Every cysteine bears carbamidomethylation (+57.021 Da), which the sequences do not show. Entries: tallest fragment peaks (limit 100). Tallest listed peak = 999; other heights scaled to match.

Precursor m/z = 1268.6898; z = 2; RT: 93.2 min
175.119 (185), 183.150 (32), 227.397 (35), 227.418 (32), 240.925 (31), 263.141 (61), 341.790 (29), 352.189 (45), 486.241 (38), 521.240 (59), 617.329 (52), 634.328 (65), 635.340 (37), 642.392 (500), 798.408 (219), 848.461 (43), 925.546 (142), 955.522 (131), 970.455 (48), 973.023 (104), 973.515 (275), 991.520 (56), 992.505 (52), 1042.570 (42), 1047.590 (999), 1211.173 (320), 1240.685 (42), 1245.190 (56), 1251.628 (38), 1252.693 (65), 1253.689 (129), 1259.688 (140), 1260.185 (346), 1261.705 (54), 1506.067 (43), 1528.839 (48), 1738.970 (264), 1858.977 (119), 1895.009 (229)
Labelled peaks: 175.119 = y1 +R | 642.392 = y6 | 955.522 = y9 +PSE | 1042.570 = y10 +S | 1528.839 = y14 | 1738.970 = y16 +PL | 1047.590 = y20^2+ | 1211.173 = y23^2+ +VID | 798.408 = b8 | 1895.009 = b18 | 991.520 = b10-NH3 | 1251.628 = b12-NH3 | 1259.688 = precursor-H2O^2+ | 1260.185 = precursor-NH3^2+
Proposed sequence: DVIDAAGRPLPYILSPSEPILGSR, very likely, 90%
Formula: C114H186N30O35
Error: -1.8 ppm
Intensity explained: 68%
Bond coverage: 8 of 23
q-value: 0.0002
Species: Myxococcus xanthus

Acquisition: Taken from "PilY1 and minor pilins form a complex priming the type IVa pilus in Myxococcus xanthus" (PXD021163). Sample origin: Myxococcus xanthus DK 1622. Enzyme: trypsin. Run on Q Exactive.